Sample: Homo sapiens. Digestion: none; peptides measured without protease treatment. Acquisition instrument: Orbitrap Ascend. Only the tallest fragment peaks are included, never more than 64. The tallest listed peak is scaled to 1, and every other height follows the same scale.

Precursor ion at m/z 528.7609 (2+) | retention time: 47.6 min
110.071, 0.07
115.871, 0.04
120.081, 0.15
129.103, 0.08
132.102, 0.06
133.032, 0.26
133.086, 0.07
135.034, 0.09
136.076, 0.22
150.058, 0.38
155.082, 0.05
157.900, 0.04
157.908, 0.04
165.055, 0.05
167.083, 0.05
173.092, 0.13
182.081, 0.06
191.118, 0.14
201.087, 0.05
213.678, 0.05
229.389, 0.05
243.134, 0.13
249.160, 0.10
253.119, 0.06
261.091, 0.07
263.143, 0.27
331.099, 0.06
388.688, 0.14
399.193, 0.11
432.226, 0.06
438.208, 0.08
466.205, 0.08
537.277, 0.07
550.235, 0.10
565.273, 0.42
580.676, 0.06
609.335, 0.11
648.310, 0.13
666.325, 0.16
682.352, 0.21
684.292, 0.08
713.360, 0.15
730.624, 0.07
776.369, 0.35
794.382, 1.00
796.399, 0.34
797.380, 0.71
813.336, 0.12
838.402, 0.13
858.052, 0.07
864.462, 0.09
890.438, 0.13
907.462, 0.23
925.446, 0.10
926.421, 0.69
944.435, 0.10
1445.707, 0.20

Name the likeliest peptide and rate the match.
AEQHVTQLM - very strong, 99%

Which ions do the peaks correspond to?
110.071 imm(H), 150.058 y1, 173.092 a2, 201.087 b2, 263.143 y2, 388.688 b7-H2O++, 438.208 a4, 466.205 b4, 537.277 a5, 565.273 b5, 648.310 b6-H2O, 666.325 b6, 776.369 b7-H2O, 794.382 b7, 890.438 b8-NH3, 907.462 b8